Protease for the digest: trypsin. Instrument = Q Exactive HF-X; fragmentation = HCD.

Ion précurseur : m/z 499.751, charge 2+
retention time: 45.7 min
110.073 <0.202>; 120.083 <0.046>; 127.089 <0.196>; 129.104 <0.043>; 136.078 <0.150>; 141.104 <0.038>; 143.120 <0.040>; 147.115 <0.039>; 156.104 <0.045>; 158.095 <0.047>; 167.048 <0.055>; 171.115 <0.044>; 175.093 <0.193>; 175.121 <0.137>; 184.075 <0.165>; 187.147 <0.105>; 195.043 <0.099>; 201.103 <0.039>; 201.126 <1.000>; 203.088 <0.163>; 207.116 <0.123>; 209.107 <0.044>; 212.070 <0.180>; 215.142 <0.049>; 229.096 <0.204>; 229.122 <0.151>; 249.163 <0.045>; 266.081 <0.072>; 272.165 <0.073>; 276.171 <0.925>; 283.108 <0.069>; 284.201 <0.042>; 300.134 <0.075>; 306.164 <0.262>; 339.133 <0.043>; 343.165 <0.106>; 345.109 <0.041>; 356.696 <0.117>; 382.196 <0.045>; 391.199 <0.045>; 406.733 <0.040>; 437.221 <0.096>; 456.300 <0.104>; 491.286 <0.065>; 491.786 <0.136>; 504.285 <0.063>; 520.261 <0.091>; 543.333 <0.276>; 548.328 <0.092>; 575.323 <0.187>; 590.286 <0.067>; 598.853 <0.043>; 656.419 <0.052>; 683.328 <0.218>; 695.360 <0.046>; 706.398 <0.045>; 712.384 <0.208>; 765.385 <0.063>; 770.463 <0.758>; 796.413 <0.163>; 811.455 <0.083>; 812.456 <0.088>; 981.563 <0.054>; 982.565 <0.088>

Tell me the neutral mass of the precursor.
Evaluating 2 × (m/z − 1.00728) gives 997.487 Da.

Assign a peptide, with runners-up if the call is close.
1) AMIYVDMR (prob. 0.99)

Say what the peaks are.
136.078 imm(Y); 158.095 y1-NH3; 175.093 a2; 175.121 y1; 203.088 b2; 306.164 y2; 520.261 y4; 683.328 y5; 796.413 y6
Further peaks fit a co-eluting peptide: NNATLGLVHAIDTR, charge 3, m/z 498.95; its peaks: 229.096 b2; 276.171 y2; 300.134 b3; 391.199 y3; 504.285 y4; 575.323 y5; 712.384 y6; 811.455 y7; 981.563 y9